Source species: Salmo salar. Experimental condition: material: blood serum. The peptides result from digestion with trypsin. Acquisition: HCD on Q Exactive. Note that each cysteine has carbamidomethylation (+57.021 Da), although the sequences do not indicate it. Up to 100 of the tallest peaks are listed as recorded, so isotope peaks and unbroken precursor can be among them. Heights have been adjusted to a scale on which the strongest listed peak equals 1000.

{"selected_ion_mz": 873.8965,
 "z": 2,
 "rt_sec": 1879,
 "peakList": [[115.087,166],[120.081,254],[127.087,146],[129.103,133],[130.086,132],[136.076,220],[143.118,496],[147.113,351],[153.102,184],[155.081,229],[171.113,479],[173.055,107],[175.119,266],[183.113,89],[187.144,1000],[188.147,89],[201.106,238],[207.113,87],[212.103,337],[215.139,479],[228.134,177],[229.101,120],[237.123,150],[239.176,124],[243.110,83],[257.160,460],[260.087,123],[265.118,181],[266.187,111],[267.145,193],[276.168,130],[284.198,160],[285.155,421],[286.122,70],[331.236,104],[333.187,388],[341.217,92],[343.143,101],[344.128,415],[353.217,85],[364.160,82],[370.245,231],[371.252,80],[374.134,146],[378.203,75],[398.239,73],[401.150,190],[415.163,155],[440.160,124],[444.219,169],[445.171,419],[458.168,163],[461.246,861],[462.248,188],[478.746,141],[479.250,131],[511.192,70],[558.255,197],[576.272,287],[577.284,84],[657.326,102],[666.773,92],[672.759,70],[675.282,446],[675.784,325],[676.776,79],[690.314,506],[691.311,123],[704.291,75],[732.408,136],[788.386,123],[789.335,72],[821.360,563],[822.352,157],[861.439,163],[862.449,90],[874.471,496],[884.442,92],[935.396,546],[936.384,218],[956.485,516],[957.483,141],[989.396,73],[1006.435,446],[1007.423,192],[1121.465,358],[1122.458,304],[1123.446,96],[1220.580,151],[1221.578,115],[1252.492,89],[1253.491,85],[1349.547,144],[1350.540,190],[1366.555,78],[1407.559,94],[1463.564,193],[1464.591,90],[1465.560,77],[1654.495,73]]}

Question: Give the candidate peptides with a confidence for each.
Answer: GLIGGPMDANMNDQGTR
Chance of being right: 99%
Other candidates: none

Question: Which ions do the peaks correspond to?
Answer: 461.246 [y4], 821.360 [y7], 935.396 [y8], 690.314 [y6], 143.118 [a2], 171.113 [b2], 1006.435 [y9], 675.282 [y12 2+], 344.128 [internal-PMD], 333.187 [y3], 1121.465 [y10], 212.103 [internal-GGP], 675.784 [y12 2+ 13C], 576.272 [y5], 175.119 [y1], 370.245 [a5], 558.255 [y5-H2O], 401.150 [internal-GPMD], 1350.540 [y12 13C], 462.248 [y4 13C], 153.102 [b2-H2O], 228.134 [internal-IGG], 444.219 [y4-NH3], 284.198 [b3], 415.163 [internal-PMDA], 1349.547 [y12], 276.168 [y2], 266.187 [b3-H2O], 343.143 [internal-GGPM], 341.217 [b4], 666.773 [y12-NH3 2+], 1252.492 [y11], 1253.491 [y11 13C], 371.252 [a5 13C], 398.239 [b5], 989.396 [y9-NH3], 286.122 [internal-GPM]

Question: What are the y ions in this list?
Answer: y1, y2, y3, y4, y5, y6, y7, y8, y9, y10, y11 and y12.

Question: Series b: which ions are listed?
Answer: b2, b3, b4 and b5.

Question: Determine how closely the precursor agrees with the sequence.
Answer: Using the theoretical m/z of 873.8985, one obtains an error of -2.3 ppm.